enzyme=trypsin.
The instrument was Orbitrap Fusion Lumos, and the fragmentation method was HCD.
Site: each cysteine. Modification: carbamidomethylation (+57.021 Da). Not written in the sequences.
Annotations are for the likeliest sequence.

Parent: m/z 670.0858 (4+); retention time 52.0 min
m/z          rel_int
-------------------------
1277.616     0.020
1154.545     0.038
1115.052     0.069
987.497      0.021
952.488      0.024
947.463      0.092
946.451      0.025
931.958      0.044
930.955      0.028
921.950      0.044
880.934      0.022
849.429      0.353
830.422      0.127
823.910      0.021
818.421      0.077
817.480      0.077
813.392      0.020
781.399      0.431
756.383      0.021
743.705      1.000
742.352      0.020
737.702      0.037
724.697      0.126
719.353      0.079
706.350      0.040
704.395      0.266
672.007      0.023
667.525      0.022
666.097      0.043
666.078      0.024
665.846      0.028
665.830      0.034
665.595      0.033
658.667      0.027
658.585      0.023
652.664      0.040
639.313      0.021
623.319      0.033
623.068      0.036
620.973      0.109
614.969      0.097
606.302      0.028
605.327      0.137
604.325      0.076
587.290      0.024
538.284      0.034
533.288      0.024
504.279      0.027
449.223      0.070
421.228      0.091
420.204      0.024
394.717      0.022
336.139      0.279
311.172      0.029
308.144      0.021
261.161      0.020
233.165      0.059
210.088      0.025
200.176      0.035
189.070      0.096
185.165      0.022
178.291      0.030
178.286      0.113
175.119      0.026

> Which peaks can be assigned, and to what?
175.12	y(1) +R
420.20	y(3) +MN
533.29	y(4) +I
604.33	y(5) +A
719.35	y(6) +D
818.42	y(7) +V
947.46	y(8) +E
538.28	y(9)++ +K
1277.62	y(11) +SD
639.31	y(11)++
672.01	y(18)+++
724.70	y(20)+++ +GT
1115.05	y(21)++ +G
743.71	y(21)+++
781.40	y(22)+++ +I
830.42	y(23)+++ +F
623.07	y(23)++++
849.43	y(24)+++ +G
189.07	b(2) +MG
336.14	b(3) +F
449.22	b(4) +I
308.14	a(3)
421.23	a(4)
665.83	precursor-NH3++++
233.17	FI-CO internal
261.16	FI internal
623.32	y(23)++++ isotope
666.08	precursor-NH3++++ isotope

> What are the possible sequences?
MGFIGGTSDRPAPISDKEVDAIMNR 0.99